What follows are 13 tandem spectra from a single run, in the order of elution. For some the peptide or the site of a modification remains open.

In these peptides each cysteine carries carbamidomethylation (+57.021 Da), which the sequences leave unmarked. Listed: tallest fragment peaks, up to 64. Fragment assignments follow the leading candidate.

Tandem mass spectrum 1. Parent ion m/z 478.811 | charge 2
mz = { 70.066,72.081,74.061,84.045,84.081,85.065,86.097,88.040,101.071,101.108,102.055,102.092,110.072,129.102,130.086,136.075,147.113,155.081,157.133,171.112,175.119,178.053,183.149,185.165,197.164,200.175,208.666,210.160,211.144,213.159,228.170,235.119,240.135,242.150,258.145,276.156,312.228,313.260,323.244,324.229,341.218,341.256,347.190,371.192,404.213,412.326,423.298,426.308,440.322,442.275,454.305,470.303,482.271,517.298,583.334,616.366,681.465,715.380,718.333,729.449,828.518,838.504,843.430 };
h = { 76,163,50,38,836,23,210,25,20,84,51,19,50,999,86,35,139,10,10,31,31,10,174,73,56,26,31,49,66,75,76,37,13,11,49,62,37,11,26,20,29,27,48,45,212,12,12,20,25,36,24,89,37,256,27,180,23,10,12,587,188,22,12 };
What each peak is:
y1 147.113
y2 276.156
y3 347.190
y4 404.213
y5 517.298
y6 616.366
y7 729.449
y8 828.518
b2 228.170
b3 341.256
b4 440.322
b7 681.465
y1-H2O 129.102
y1-NH3 130.086
y2-H2O 258.145
b2-H2O 210.160
b2-NH3 211.144
b3-H2O 323.244
b3-NH3 324.229
b4-NH3 423.298
a1 101.108
a2 200.175
a3 313.260
a4 412.326
internal-IG 171.112
internal-VL-CO 185.165
internal-VL 213.159
internal-IGA 242.150
internal-VLV 312.228
internal-VIGA 341.218
internal-IGAE 371.192
immonium V 72.081
immonium E-H2O 84.045
immonium K-NH3 84.081
immonium L/I 86.097
immonium E 102.055
First choice: KVLVIGAEK - very high, 99%
Backbone bonds with an ion: 8 of 8
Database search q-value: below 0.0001
Protein's organism: Amycolatopsis mediterranei

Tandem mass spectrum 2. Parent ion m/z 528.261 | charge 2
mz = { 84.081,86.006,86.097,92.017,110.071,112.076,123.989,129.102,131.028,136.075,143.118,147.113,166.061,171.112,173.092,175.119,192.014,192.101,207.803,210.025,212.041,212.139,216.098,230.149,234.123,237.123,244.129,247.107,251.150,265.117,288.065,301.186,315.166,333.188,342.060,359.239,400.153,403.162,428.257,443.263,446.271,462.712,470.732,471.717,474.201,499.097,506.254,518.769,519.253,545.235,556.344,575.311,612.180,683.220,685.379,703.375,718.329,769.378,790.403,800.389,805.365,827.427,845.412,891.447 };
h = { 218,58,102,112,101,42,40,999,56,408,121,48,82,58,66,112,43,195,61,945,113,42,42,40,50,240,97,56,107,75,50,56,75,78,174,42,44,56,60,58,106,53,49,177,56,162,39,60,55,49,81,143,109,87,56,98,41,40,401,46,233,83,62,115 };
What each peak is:
y1 175.119
y3 359.239
y6 718.329
y7 805.365
y8^2+ 471.717
b2 251.150
y8-H2O^2+ 462.712
precursor-H2O^2+ 519.253
immonium L/I 86.097
immonium H 110.071
First choice: IHSEDDLAR - high, 90%
Backbone bonds with an ion: 5 of 8
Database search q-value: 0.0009
Protein's organism: Amycolatopsis mediterranei

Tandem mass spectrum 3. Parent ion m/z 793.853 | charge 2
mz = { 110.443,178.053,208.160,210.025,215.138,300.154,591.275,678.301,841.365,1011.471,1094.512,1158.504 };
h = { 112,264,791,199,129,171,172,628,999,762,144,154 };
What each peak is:
y5 591.275
y6 678.301
y7 841.365
y9 1011.471
y10 1158.504
b3 300.154
y10-CH4SO 1094.512
First choice: LADEM(ox)GLYSDDVSR - high, 90%
Backbone bonds with an ion: 6 of 13
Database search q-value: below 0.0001
Protein's organism: Amycolatopsis mediterranei

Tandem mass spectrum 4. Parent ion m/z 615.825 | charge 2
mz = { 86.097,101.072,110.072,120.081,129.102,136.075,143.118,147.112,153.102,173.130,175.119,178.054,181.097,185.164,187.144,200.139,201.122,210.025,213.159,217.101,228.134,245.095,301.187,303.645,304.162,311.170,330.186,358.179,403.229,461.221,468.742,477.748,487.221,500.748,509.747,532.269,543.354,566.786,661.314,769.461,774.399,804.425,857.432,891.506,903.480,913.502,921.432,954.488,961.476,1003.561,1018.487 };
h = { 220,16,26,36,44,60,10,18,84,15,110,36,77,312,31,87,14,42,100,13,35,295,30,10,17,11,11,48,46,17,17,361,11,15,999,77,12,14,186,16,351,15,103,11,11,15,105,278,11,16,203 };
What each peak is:
y1 175.119
y2 304.162
y3 403.229
y4 532.269
y5 661.314
y6 774.399
y7 921.432
y7^2+ 461.221
y8 1018.487
y8^2+ 509.747
b2 213.159
y7-CH4SO 857.432
y8-CH4SO 954.488
y8-CH4SO^2+ 477.748
a2 185.164
internal-PM(ox)-CO 217.101
internal-PM(ox) 245.095
internal-LPM(ox) 358.179
internal-PM(ox)IE 487.221
immonium L/I 86.097
First choice: VLPM(ox)IEEVER - very high, 99%
Backbone bonds with an ion: 8 of 9
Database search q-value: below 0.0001
Protein's organism: Amycolatopsis mediterranei

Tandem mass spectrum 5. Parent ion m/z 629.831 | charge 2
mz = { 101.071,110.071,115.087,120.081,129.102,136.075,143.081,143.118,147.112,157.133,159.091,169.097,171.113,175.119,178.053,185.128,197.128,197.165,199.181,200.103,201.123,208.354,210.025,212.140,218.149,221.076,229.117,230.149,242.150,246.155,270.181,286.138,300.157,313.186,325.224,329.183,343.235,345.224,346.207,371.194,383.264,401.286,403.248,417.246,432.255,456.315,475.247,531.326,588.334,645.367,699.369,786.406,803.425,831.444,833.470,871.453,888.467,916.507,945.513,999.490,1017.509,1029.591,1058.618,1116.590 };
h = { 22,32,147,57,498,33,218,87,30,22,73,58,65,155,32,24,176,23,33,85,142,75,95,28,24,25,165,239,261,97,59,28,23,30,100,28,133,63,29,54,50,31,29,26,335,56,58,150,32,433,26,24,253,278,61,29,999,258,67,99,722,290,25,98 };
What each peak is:
y1 175.119
y2 246.155
y3 345.224
y4 432.255
y5 531.326
y6 645.367
y7 831.444
y8 888.467
y9 1017.509
b2 143.081
b3 242.150
b4 371.194
y9-H2O 999.490
a2 115.087
internal-AV-CO 143.118
internal-AV 171.113
internal-VE-CO 201.123
internal-VE 229.117
internal-VEG 286.138
internal-AVE 300.157
immonium W 159.091
First choice: AAVEGWNVSVAR - very high, 99%
Backbone bonds with an ion: 10 of 11
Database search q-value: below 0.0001
Protein's organism: Amycolatopsis mediterranei
Probable second peptide in the scan: TKLLSQLEQAK/2 at m/z 629.87, with y1 147.112, y2 218.149, b2 230.149, b3 343.235, y3 346.207, b4 456.315, y4 475.247, y5 588.334, y7 803.425, y8 916.507, y9 1029.591

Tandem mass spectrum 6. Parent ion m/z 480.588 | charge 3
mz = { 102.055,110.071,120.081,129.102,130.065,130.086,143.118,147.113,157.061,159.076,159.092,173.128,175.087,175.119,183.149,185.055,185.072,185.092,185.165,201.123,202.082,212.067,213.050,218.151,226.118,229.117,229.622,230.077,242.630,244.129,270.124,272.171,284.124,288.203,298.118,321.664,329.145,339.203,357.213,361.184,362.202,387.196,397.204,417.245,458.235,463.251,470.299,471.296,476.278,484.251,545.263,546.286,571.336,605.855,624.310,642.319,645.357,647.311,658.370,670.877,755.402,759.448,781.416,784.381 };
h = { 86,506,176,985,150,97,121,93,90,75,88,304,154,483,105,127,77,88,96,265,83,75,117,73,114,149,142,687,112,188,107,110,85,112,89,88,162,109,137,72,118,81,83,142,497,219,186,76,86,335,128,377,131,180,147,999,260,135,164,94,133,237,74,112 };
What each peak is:
y1 175.119
y3 361.184
y4 458.235
y4^2+ 229.622
y5 545.263
y6 642.319
y6^2+ 321.664
y7 755.402
b2 230.077
b3 329.145
y6-H2O 624.310
b2-H2O 212.067
b2-NH3 213.050
a2 202.082
internal-PAD 284.124
internal-LDK 357.213
internal-LDKL 470.299
First choice: DNVLDKLPSPADR - very high, 99%
Backbone bonds with an ion: 8 of 12
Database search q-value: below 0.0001
Protein's organism: Amycolatopsis mediterranei

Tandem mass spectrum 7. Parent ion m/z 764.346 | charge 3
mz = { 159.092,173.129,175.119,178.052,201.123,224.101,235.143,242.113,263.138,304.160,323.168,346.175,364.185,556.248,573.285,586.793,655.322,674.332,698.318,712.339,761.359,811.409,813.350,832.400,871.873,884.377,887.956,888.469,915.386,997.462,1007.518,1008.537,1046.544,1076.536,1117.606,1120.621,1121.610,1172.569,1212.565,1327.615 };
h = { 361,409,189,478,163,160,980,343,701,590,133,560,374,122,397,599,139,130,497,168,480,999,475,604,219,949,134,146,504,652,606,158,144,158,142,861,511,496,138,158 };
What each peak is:
y1 175.119
y2 304.160
y4 556.248
y6 698.318
y7 813.350
y8 884.377
y9 997.462
b2 263.138
b3 364.185
b3-H2O 346.175
b8-H2O 761.359
a2 235.143
internal-TV-CO 173.129
internal-TV 201.123
immonium W 159.092
First choice: VYTVSGGDWDDVIADAAHDER - high, 90%
Backbone bonds with an ion: 9 of 20
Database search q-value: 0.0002
Protein's organism: Amycolatopsis mediterranei
Probable second peptide in the scan: DLFAAHGVPVLPGSVASTPEEAK/3 at m/z 764.73, with y5 573.285, b6 655.322, y6 674.332, b7 712.339, b8 811.409, y8 832.400, y12 1172.569

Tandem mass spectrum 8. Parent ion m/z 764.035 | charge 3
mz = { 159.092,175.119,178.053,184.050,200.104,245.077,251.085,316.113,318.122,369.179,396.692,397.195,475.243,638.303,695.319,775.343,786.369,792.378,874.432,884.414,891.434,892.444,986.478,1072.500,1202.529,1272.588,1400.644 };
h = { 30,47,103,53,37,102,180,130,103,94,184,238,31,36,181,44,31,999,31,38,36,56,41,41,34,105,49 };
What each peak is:
y1 175.119
y4 475.243
y5 638.303
y6 695.319
y7 792.378
y7^2+ 396.692
y8 891.434
b2 245.077
b3 316.113
y7-NH3 775.343
y8-NH3 874.432
y20-NH3^2+ 1072.500
internal-AQ 200.104
immonium W 159.092
First choice: EDAVTASHLFEAQVPGYGGWR - high, 90%
Backbone bonds with an ion: 8 of 20
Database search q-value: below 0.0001
Protein's organism: Amycolatopsis mediterranei

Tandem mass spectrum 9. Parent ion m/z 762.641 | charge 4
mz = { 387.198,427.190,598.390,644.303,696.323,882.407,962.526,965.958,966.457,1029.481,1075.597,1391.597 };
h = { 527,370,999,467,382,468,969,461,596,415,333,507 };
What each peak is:
y3 387.198
y7 882.407
y8 1029.481
y12^2+ 696.323
y17^2+ 965.958
y17^3+ 644.303
y17^2+ iso1 966.457
First choice: SGAPVLAIASHIPSNQIGTGFFQETHPDR - low, 60% / something unlisted - low, 40%

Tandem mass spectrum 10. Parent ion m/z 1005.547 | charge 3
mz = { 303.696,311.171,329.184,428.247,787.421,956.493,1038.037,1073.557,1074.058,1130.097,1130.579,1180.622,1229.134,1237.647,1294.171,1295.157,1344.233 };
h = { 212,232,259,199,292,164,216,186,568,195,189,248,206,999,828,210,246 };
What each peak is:
y7 787.421
y18^2+ 956.493
y19^2+ 1038.037
y20^2+ 1073.557
y21^2+ 1130.097
y22^2+ 1180.622
y23^2+ 1237.647
y24^2+ 1294.171
b3 329.184
b4 428.247
y23-NH3^2+ 1229.134
b3-H2O 311.171
First choice: VTQVLNTLAYADRPLSTAALEPSVELSR - high, 90%
Backbone bonds with an ion: 9 of 27
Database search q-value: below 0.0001
Protein's organism: Amycolatopsis mediterranei

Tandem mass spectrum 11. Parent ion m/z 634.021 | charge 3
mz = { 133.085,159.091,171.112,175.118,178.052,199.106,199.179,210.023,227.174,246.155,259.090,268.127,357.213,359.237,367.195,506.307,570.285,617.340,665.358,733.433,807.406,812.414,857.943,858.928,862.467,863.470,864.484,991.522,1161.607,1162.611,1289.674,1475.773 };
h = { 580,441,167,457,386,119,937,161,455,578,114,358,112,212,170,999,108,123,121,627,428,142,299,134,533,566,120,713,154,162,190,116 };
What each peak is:
y1 175.118
y2 246.155
y3 359.237
y4 506.307
y6 733.433
y7 862.467
y8 991.522
y10 1161.607
y12 1289.674
y14 1475.773
b2 227.174
y5-NH3 617.340
a2 199.179
internal-GL 171.112
internal-PT 199.106
internal-EE 259.090
y7 iso1 863.470
y10 iso1 1162.611
First choice: ILPTSVGAGLEEVQFLAR - very high, 99%
Backbone bonds with an ion: 11 of 17
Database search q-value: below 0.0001
Protein's organism: Amycolatopsis mediterranei

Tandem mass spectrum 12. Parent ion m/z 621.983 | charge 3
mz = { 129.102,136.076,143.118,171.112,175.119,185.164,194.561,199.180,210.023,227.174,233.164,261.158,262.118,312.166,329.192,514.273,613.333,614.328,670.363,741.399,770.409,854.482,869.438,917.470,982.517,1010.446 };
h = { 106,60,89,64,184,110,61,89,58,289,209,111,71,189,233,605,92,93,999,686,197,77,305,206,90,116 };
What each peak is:
y1 175.119
y3 329.192
y5 514.273
y6 613.333
y7 670.363
y8 741.399
y9 854.482
b9 1010.446
y3-NH3 312.166
internal-FN 262.118
First choice: VSDQTAFFNLAGVGQPGR - high, 90%
Backbone bonds with an ion: 7 of 17
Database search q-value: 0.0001
Protein's organism: Amycolatopsis mediterranei

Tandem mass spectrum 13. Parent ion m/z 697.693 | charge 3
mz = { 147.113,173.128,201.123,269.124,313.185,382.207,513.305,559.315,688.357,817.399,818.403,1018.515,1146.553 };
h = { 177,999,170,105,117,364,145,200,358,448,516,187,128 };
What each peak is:
y1 147.113
y5 559.315
y6 688.357
y7 817.399
y10 1146.553
b2 201.123
b6 513.305
b5-H2O 382.207
a2 173.128
internal-IGAA 313.185
First choice: SIGAAILGDFESIEEGQQVK - high, 90%
Backbone bonds with an ion: 7 of 19
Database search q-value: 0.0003
Protein's organism: Amycolatopsis mediterranei

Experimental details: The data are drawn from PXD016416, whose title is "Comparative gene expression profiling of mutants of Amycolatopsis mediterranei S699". Sample source (organism): Amycolatopsis mediterranei S699. Conditions of this sample: material: cells. Proteolytic enzyme: trypsin. Data were collected on Q Exactive.